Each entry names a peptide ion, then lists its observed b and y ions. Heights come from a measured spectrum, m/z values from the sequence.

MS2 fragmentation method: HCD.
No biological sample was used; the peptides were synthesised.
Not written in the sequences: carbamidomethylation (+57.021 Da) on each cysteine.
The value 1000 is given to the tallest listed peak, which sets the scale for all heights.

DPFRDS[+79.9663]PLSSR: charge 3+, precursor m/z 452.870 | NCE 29
175.119,120 "y1"; 213.087,90 "b2"; 258.632,60 "b4^2"; 262.151,110 "y2"; 280.164,100 "y5^2"; 349.183,1000 "y3"; 462.267,300 "y4"; 499.227,90 "y8^2"; 516.257,40 "b4"; 559.320,310 "y5"
572.761,390 "y9^2"; 621.287,60 "y10^2"; 726.318,30 "y6"; 798.282,20 "b6"

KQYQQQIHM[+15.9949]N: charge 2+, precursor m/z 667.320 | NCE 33
133.061,308 "y1"; 257.161,231 "b2"; 280.096,769 "y2"; 402.704,77 "b6^2"; 417.155,1000 "y3"; 527.775,769 "b8^2"; 530.239,231 "y4"; 601.293,308 "b9^2"; 603.272,77 "y9^2"; 658.298,154 "y5"
676.341,77 "b5"; 786.356,115 "y6"; 804.400,192 "b6"; 914.415,77 "y7"; 917.484,462 "b7"; 1054.543,192 "b8"; 1077.478,308 "y8"

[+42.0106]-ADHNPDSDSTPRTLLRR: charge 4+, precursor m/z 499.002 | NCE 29
175.119,180 "y1"; 229.082,20 "b2"; 346.635,40 "b6^2"; 366.141,290 "b3"; 367.228,1000 "y9^3"; 405.570,30 "y10^3"; 434.581,360 "y11^3"; 456.299,210 "y7^2"; 472.923,20 "y12^3"; 480.184,680 "b4"
505.274,990 "y13^3"; 506.822,70 "y8^2"; 543.289,140 "y14^3"; 550.338,330 "y9^2"; 588.975,60 "y15^3"; 606.962,40 "b16^3"; 607.852,150 "y10^2"; 627.317,60 "y16^3"; 651.368,400 "y11^2"; 692.263,90 "b6"
708.881,200 "y12^2"; 757.408,70 "y13^2"; 814.429,30 "y14^2"; 894.322,140 "b8"

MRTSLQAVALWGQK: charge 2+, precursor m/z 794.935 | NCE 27
147.113,400 "y1"; 332.193,600 "y3"; 518.272,600 "y4"; 702.393,400 "y6"; 887.477,400 "b8"; 958.514,600 "b9"; 1071.598,1000 "b10"; 1257.677,600 "b11"; 1314.699,400 "b12"

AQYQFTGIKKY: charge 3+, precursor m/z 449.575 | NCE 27
182.081,60 "y1"; 200.103,400 "b2"; 304.692,30 "y5^2"; 310.176,130 "y2"; 355.216,40 "y6^2"; 363.166,20 "b3"; 428.750,120 "y7^2"; 438.271,70 "y3"; 491.225,10 "b4"; 492.779,170 "y8^2"
551.355,20 "y4"; 574.311,1000 "y9^2"; 608.377,130 "y5"; 638.340,50 "y10^2"; 709.424,150 "y6"; 856.493,310 "y7"; 984.551,30 "y8"

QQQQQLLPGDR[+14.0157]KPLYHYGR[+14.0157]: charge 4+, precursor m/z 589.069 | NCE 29
257.124,60 "b2"; 273.643,20 "y4^2"; 385.183,20 "b3"; 409.219,30 "y3"; 496.269,400 "y12^3"; 513.242,20 "b4"; 533.963,160 "y13^3"; 546.278,20 "y4"; 571.658,70 "y14^3"; 609.349,30 "y9^2"
614.344,60 "y15^3"; 695.373,30 "y11^2"; 699.717,20 "y17^3"; 743.899,1000 "y12^2"; 754.384,30 "b6"; 800.441,130 "y13^2"; 856.983,50 "y14^2"; 921.013,20 "y15^2"

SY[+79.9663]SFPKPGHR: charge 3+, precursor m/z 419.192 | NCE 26
175.119,160 "y1"; 233.630,410 "y4^2"; 331.069,190 "b2"; 346.204,170 "y6^2"; 369.199,50 "y3"; 418.101,150 "b3"; 463.254,260 "y8^2"; 466.252,1000 "y4"; 565.169,140 "b4"; 584.769,120 "y9^2"
691.400,90 "y6"

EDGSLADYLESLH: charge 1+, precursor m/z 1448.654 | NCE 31
156.077,1000 "y1"; 269.161,260 "y2"; 356.193,530 "y3"; 485.235,630 "y4"; 502.214,110 "b5"; 573.251,120 "b6"; 598.320,440 "y5"; 688.278,290 "b7"; 761.383,500 "y6"; 851.342,310 "b8"
876.410,330 "y7"; 947.447,210 "y8"; 964.426,220 "b9"; 1093.468,150 "b10"; 1204.584,240 "y11"

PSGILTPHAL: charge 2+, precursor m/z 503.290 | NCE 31
132.102,90 "y1"; 185.092,220 "b2"; 242.114,350 "b3"; 340.198,280 "y3"; 355.198,200 "b4"; 402.224,380 "b8^2"; 437.251,1000 "y4"; 437.743,120 "b9^2"; 538.298,150 "y5"; 651.382,160 "y6"
666.382,80 "b7"; 803.441,90 "b8"; 821.488,290 "y8"; 908.520,460 "y9"

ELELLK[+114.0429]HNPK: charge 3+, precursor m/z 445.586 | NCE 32
147.113,390 "y1"; 243.134,470 "b2"; 244.166,910 "y2"; 248.137,40 "y4^2"; 358.208,620 "y3"; 369.206,440 "y5^2"; 372.177,40 "b3"; 425.748,850 "y6^2"; 482.290,830 "y7^2"; 495.267,1000 "y4"
546.812,680 "y8^2"; 603.354,150 "y9^2"; 737.405,590 "y5"; 850.489,370 "y6"; 963.573,40 "y7"

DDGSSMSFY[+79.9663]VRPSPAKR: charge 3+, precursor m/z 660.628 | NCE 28
175.119,120 "y1"; 231.061,300 "b2"; 288.083,170 "b3"; 375.115,90 "b4"; 406.248,30 "y7^2"; 455.783,60 "y8^2"; 577.298,100 "y9^2"; 650.832,250 "y10^2"; 655.389,50 "y6"; 694.348,1000 "y11^2"
759.868,530 "y12^2"; 803.384,710 "y13^2"; 846.900,170 "y14^2"; 875.411,390 "y15^2"

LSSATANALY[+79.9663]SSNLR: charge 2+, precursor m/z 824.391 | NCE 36
175.119,360 "y1"; 201.123,170 "b2"; 288.155,60 "b3"; 288.203,150 "y2"; 359.193,60 "b4"; 402.246,110 "y3"; 460.240,20 "b5"; 466.716,50 "y7^2"; 489.278,170 "y4"; 502.234,20 "y8^2"
531.277,30 "b6"; 576.310,510 "y5"; 716.357,20 "b8"; 819.340,930 "y6"; 932.424,1000 "y7"; 1003.461,940 "y8"; 1117.504,910 "y9"; 1188.541,620 "y10"; 1289.589,370 "y11"; 1360.626,70 "y12"
1447.658,50 "y13"

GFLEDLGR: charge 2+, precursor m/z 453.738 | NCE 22
175.119,20 "y1"; 205.097,560 "b2"; 232.140,80 "y2"; 318.181,230 "b3"; 345.224,140 "y3"; 351.693,610 "y6^2"; 425.227,60 "y7^2"; 447.224,40 "b4"; 460.251,470 "y4"; 562.251,10 "b5"
589.294,1000 "y5"; 675.335,10 "b6"; 702.378,930 "y6"

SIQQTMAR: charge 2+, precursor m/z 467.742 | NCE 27
175.119,80 "y1"; 201.123,270 "b2"; 246.156,150 "y2"; 329.182,80 "b3"; 367.684,120 "y6^2"; 377.197,130 "y3"; 424.226,10 "y7^2"; 457.241,10 "b4"; 478.244,320 "y4"; 558.288,10 "b5"
606.303,490 "y5"; 734.361,1000 "y6"